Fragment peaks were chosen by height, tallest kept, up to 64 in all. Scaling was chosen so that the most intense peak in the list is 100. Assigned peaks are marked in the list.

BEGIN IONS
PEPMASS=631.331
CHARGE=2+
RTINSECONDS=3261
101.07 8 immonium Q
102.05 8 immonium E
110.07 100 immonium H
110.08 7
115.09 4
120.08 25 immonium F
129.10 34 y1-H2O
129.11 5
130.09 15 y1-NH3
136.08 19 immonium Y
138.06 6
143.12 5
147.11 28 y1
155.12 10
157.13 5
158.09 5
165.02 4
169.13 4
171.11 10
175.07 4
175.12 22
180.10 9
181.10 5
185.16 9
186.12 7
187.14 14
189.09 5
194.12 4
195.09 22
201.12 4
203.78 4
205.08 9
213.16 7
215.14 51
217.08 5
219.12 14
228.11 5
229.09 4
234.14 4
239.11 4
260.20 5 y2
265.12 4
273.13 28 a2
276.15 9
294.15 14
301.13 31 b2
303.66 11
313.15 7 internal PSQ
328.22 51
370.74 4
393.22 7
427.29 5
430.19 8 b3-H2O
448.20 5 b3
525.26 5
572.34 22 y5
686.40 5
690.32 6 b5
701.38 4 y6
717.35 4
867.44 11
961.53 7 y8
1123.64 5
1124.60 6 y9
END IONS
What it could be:
- HYFIEPSQLK: 99%
Modified residues: none
Explained intensity: 47%
Cleavages seen: 7 of 9
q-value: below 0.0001
Taxon: Homo sapiens
Measured neutral mass: 1260.647 Da
Residues whose order the peaks leave open: P6-Q8

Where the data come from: Species in the dataset: Caenorhabditis elegans and Homo sapiens. The proteins had been digested by trypsin. Data were collected with HCD fragmentation on Q Exactive HF.